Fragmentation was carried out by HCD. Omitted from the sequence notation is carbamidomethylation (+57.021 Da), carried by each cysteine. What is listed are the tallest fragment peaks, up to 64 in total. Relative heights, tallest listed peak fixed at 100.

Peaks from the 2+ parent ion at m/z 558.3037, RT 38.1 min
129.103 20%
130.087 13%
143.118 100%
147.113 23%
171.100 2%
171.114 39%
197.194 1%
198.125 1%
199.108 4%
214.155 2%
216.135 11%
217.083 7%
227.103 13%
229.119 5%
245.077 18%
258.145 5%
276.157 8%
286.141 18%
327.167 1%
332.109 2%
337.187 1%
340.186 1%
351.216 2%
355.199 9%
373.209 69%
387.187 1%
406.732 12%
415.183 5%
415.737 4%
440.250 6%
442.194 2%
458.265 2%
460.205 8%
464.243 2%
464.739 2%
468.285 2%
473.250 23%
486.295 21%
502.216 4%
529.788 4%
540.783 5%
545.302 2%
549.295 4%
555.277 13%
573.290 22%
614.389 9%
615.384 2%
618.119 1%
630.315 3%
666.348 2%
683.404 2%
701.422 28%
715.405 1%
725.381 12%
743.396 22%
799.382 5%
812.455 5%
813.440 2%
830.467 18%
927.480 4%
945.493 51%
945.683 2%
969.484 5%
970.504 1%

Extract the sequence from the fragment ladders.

The precursor ion at m/z 558.3037 carries charge 2+, so its neutral mass is 1114.593 Da.

Reading from the C-terminal end, the y series starts at water plus a proton (19.018):
y1 147.113: +128.095 = K
y2 276.157: +129.044 = E
y3 373.209: +97.052 = P
y4 486.295: +113.086 = L/I
y5 614.389: +128.094 = K
y6 701.422: +87.033 = S
y7 830.467: +129.045 = E
y8 945.493: +115.026 = D
Delta (MH+ - last y): 170.11 = a gap that fits A + V, or G + L/I (order open)

Reading from the N-terminal end, the b series starts at a proton (1.007):
b2 171.114: +170.107 = a gap that fits A + V, or G + L/I (order open)
b3 286.141: +115.027 = D
b4 415.183: +129.042 = E
b5 502.216: +87.033 = S
b6 630.315: +128.099 = K
b7 743.396: +113.081 = L/I
b9 969.484: +226.088 = a gap that fits E + P (order open)
What is left from the last b ion to MH+ less water: 128.11 = K

From these steps alone: {170.107}DESKLPEK. L = Leu or Ile.

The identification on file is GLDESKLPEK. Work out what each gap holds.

- GL: calculated 170.106, observed 170.107
The peptide's calculated mass is 1114.587 Da.

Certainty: 0.99
Peak identities: 143.12 (a2+); 373.21 (y3+); 945.49 (y8+); 171.11 (b2+); 701.42 (y6+); 147.11 (y1+); 473.25 (y8++); 743.40 (b7+); 486.30 (y4+); 129.10 (y1-H2O+); 830.47 (y7+); 286.14 (b3+); 245.08 (int DE); 130.09 (y1-NH3+); 227.10 (int PE); 725.38 (b7-H2O+); 406.73 (y7-H2O++); 216.14 (int SK); 614.39 (y5+); 355.20 (y3-H2O+); 460.21 (int DESK); 276.16 (y2+); 217.08 (int ES); 812.46 (y7-H2O+); 258.15 (a3+); 229.12 (int LD); 969.48 (b9+); 415.18 (b4+); 549.30 (precursor-H2O++); 927.48 (y8-H2O+); 502.22 (b5+); 415.74 (y7++); 199.11 (int PE-CO); 529.79 (y9++); 630.32 (b6+); 351.22 (y6++); 464.24 (y8-H2O++); 332.11 (int DES); 468.29 (y4-H2O+); 464.74 (y8-NH3++); 458.27 (int ESKL); 813.44 (y7-NH3+); 715.41 (a7+); 387.19 (a4+); 198.13 (int SK-H2O); 340.19 (int LPE)